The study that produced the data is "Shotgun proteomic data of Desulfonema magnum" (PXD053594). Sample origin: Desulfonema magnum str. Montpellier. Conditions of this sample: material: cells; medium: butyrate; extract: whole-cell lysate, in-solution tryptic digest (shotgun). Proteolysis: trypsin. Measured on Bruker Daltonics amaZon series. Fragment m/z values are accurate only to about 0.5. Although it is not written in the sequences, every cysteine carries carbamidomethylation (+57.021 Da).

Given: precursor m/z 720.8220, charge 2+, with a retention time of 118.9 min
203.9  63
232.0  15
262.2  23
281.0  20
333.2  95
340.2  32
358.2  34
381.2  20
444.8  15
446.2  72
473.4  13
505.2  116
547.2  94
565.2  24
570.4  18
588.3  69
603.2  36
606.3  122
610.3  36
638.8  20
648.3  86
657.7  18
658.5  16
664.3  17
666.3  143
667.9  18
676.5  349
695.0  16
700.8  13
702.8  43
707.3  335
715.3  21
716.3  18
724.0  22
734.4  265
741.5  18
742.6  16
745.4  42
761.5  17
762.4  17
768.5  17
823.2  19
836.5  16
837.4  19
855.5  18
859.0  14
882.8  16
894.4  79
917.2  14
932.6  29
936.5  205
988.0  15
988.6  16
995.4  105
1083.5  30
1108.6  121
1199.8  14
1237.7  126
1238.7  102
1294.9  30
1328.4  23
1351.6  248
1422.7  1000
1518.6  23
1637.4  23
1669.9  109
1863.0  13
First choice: EIDFTQCTLEGGA
ID confidence: 99%
Elemental formula: C60H93N15O24S
From protein: Phosphohydrolase (dnm_085580, A0A975BWB5)
Location: 50-62
Measured neutral mass: 1439.629 Da
Annotated peaks:
ion	m/z
y4+	333.2
b3-H2O+	340.2
b3+	358.2
y5+	446.2
b4+	505.2
y6+	547.2
b5-H2O+	588.3
b5+	606.3
y7+	707.3
b6+	734.4
b7+	894.4
y9+	936.5
b8+	995.4
y10+	1083.5
b9+	1108.6
b10+	1237.7
b10+ isotope	1238.7
b12+	1351.6